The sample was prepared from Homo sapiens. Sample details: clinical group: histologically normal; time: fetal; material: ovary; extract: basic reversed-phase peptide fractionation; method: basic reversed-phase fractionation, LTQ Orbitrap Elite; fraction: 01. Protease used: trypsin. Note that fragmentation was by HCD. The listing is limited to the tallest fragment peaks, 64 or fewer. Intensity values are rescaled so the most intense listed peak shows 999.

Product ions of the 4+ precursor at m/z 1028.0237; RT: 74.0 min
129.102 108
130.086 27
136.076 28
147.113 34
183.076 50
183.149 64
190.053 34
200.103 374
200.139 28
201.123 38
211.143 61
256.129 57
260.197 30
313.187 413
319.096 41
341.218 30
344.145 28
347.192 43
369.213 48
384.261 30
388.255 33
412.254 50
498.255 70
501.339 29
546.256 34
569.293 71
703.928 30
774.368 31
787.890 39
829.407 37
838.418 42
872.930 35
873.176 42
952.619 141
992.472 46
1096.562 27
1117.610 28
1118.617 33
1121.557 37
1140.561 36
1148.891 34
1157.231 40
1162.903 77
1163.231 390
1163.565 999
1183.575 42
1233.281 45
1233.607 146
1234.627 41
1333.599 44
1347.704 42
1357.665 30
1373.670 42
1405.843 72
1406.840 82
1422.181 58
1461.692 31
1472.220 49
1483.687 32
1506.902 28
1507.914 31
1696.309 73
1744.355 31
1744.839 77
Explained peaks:
m/z 1163.565: y32^3 iso2
m/z 313.187: b3
m/z 1163.231: y32^3 iso1
m/z 200.103: b2
m/z 129.102: y1-H2O
m/z 1162.903: y32^3
m/z 183.076: b2-NH3
m/z 412.254: b4
m/z 347.192: y3
m/z 1347.704: y12
m/z 1183.575: y22^2
m/z 147.113: y1
m/z 546.256: int. PPSTY
m/z 1118.617: y10 iso1
m/z 341.218: int. QLV
m/z 384.261: a4
m/z 136.076: Y immonium
m/z 1117.610: y10
m/z 130.086: y1-NH3
First choice: AQLVPLPPSTYVEFTVSGTDC(cam)VAKEATEAAKC(cam)NLLAEK as its M+1 isotope
Chance of being right: 60%